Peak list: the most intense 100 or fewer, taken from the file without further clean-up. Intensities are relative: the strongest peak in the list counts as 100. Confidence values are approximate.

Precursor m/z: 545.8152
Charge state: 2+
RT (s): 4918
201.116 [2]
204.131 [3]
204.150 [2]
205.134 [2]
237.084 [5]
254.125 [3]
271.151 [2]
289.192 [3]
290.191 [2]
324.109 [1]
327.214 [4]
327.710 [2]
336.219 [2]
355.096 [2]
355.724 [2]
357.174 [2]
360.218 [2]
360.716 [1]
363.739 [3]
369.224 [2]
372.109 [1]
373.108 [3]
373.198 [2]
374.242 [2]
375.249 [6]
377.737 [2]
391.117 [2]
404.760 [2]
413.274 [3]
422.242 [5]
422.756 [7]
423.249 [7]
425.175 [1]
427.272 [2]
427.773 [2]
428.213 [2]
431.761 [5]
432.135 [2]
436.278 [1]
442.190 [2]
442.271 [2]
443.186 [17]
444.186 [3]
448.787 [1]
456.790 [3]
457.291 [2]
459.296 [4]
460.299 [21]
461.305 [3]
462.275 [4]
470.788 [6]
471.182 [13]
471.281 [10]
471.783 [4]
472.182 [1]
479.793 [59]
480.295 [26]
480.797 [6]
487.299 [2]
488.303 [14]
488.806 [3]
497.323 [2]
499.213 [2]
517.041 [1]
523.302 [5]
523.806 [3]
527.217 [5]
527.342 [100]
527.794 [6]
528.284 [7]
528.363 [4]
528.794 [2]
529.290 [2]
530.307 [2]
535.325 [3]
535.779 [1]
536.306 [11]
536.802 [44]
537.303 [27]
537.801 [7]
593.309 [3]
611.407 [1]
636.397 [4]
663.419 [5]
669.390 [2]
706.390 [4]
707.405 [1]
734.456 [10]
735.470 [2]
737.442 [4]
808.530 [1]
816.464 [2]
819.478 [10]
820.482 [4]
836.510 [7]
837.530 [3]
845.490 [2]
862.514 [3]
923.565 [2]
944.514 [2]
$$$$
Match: DLQAKIFQK
Match confidence: 99%
Mods: none | Mass error: -2.2 ppm | Share of listed intensity explained: 26% | Backbone bonds with an ion: 8 of 8 | Protein's organism: Homo sapiens
Fragment matches: 479.793 y8-NH3^2, 480.295 y8-NH3^2+i, 488.303 y8^2, 734.456 y6, 423.249 y7-NH3^2, 480.797 y8-NH3^2+2i, 431.761 y7^2, 663.419 y5, 422.242 y3, 535.325 y4, 488.806 y8^2+i, 862.514 y7, 357.174 b3, 816.464 b7, 428.213 b4, 669.390 b6, 845.490 y7-NH3, 944.514 b8

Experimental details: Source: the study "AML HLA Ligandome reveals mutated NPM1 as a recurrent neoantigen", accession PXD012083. In terms of species, the sample is from Homo sapiens. The sample: material: peripheral blood mononuclear cells; clinical group: acute myeloid leukemia; extract: HLA-bound peptides (immunoprecipitation). The analysis was done without digesting the sample with a protease. Fragmentation method: CID.